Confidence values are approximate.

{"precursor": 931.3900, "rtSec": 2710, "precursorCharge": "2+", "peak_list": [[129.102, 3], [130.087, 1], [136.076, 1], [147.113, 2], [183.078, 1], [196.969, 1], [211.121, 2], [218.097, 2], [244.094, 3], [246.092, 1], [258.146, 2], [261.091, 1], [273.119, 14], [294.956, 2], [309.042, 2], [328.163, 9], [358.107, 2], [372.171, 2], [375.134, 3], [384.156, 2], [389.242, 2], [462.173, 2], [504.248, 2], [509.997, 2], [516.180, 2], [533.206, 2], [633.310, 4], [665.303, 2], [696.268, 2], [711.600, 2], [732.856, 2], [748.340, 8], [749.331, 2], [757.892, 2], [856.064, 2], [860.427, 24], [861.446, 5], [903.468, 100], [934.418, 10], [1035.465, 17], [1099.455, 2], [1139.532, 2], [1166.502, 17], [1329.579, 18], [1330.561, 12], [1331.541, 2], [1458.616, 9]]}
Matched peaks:
y1 147.113
y3 389.242
y5 633.310
y6 748.340
y7 934.418
y8 1035.465
y9 1166.502
y10 1329.579
y11 1458.616
b3 273.119
b5 533.206
b6 696.268
y1-H2O 129.102
y1-NH3 130.087
y2-H2O 258.146
b5-NH3 516.180
internal NME 375.134
Imm-Y 136.076
Top candidate: ASNMEYMTWDDELEK
Est. probability: 0.99
PTMs: none; Elemental formula: C79H116N18O30S2; Monoisotopic mass: 1860.7546 Da; Mass error: +5.8 ppm; Intensity explained: 38%; Backbone bonds with an ion: 10 of 14; Protein: Cysteine-rich secretory protein LCCL domain-containing 2 (CRISPLD2, Q9H0B8); Residues: 74-88; Species: Homo sapiens; Order not shown by the fragments: A1-N3, D11-E12, L13-E14

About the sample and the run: The analysed material came from Homo sapiens. Ions fragmented via HCD.